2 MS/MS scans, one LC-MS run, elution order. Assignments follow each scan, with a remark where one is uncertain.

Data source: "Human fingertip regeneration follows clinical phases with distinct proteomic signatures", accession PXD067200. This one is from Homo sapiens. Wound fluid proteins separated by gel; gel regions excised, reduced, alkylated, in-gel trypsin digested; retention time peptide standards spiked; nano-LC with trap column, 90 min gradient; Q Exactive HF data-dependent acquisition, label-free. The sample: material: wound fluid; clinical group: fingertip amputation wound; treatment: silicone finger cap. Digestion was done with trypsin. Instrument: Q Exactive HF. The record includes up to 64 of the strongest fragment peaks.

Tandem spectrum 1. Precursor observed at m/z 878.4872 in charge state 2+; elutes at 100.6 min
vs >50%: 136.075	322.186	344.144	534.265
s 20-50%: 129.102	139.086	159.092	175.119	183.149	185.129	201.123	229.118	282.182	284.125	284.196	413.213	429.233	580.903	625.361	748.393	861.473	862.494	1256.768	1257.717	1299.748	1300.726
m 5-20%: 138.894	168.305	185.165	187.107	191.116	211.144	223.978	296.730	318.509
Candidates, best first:
* VEDIPLARITLPDFR with an M+1 precursor (90%)
Observed mass: 1754.960 Da (M+1 peak)
Fragment assignments:
- b3, 344.14
- y4, 534.27
- y2, 322.19
- y7, 861.47
- y6, 748.39
- a2, 201.12
- b2, 229.12
- y1, 175.12
- internal PLA, 282.18

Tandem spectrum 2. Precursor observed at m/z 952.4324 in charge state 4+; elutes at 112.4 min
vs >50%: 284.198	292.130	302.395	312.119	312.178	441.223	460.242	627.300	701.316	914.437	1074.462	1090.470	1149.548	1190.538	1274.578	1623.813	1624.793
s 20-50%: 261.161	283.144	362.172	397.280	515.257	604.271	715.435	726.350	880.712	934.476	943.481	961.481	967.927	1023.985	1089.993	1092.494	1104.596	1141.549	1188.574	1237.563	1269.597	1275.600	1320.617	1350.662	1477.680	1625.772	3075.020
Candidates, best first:
* VKDM(ox)ENLEDVFYQMIDESQSLSLC(cam)GMVWEHR with an M+2 precursor (65%)
* VKDMENLEDVFYQM(ox)IDESQSLSLC(cam)GMVWEHR with an M+2 precursor (25%)
Too few site-determining ions to place the modification firmly.
Observed mass: 3805.700 Da (M+2 peak)
Fragment assignments, assuming the first:
- y4, 627.30
- b9, 1090.47
- y10, 1274.58
- y8, 1074.46
- y2, 312.18
- y3, 441.22
- y7, 914.44
- internal DVF, 362.17
- y17²⁺, 1023.99